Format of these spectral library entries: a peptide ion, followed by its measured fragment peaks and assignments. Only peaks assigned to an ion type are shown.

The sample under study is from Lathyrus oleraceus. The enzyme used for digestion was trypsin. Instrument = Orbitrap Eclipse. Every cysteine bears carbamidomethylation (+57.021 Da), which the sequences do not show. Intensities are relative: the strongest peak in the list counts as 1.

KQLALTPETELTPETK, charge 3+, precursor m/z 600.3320
1144.571|0.20 [y10]; 1126.562|0.13 [y10-H2O]; 1111.598|0.19 [b10]; 1047.520|0.19 [y9]; 1029.508|0.13 [y9-H2O]
982.556|0.08 [b9]; 964.546|0.11 [b9-H2O]; 918.478|0.68 [y8]; 900.466|0.08 [y8-H2O]; 881.509|0.29 [b8]
817.430|0.35 [y7]; 799.418|0.10 [y7-H2O]; 688.388|0.54 [y6]; 671.326|0.07 [PETELT internal]; 670.377|0.10 [y6-H2O]
655.414|0.85 [b6]; 637.404|0.41 [b6-H2O]; 627.420|0.06 [a6]; 575.305|0.59 [y5]; 572.791|0.34 [y10(2+)]
563.786|0.40 [y10-H2O(2+)]; 557.294|0.09 [y5-H2O]; 554.367|0.44 [b5]; 474.257|1.00 [y4]; 457.193|0.07 [PETE internal]
456.247|0.06 [y4-H2O]; 441.282|0.16 [b4]; 399.261|0.06 [LALT internal]; 370.246|0.10 [b3]; 328.151|0.24 [TPE internal]
310.140|0.16 [TPE-H2O internal]; 248.161|0.34 [y2]; 231.098|0.10 [ET internal]; 227.103|0.37 [PE internal]; 203.103|0.08 [ET-CO internal]
199.108|0.23 [TP internal]; 185.128|0.07 [LA internal]; 129.102|0.13 [y1-H2O]
Reliability: secure, 99%